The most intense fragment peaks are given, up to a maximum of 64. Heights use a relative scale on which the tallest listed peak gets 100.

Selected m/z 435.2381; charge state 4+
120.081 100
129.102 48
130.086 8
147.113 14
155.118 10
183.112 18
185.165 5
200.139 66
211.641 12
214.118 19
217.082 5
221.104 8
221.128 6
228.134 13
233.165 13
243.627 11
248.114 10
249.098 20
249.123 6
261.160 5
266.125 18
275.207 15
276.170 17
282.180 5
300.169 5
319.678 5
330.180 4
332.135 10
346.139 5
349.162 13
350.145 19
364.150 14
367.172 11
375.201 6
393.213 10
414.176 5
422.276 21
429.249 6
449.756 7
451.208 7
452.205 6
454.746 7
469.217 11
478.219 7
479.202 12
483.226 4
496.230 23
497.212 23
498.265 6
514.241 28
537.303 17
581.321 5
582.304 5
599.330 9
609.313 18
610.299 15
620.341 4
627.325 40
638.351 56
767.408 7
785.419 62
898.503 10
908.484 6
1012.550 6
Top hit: QHTFLVNLFTDFKK
Estimated probability: 0.99
Modifications: none
Chemical formula: C83H124N20O21
Mass error: -1.0 ppm
Protein: Eukaryotic translation initiation factor 3 subunit B (LOC113494682, A0A7E5VL21)
Protein positions: 135-148
Organism: Trichoplusia ni
Peaks accounted for: 120.081 -> imm. F, 200.139 -> int(NL-CO), 785.419 -> y6, 638.351 -> y5, 129.102 -> y1-H2O, 627.325 -> b5, 514.241 -> b4, 497.212 -> b4-NH3, 496.230 -> b4-H2O, 422.276 -> y3, 249.098 -> b2-NH3, 350.145 -> b3-NH3, 214.118 -> int(VN), 609.313 -> b5-H2O, 266.125 -> b2, 537.303 -> y4, 276.170 -> int(FK), 275.207 -> y2, 610.299 -> b5-NH3, 364.150 -> int(FTD), 147.113 -> y1, 233.165 -> int(FL-CO), 228.134 -> int(NL), 349.162 -> b3-H2O, 211.641 -> y3 2+, 367.172 -> b3, 393.213 -> y6 2+, 898.503 -> y7, 248.114 -> b2-H2O, 599.330 -> a5, 130.086 -> y1-NH3, 767.408 -> y6-H2O, 449.756 -> y7 2+, 221.128 -> int(TF-CO), 249.123 -> int(TF), 498.265 -> y8-NH3 2+, 375.201 -> int(NLF), 1012.550 -> y8, 217.082 -> int(TD), 300.169 -> y7 3+, 261.160 -> int(FL), 319.678 -> y5 2+, 346.139 -> int(FTD-H2O), 620.341 -> y5-H2O

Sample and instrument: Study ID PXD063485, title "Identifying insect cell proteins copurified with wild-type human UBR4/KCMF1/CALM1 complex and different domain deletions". The sample was sourced from Trichoplusia ni. The protein sample was treated with trypsin for digestion. The instrument was Orbitrap Exploris 480, and the fragmentation method was HCD.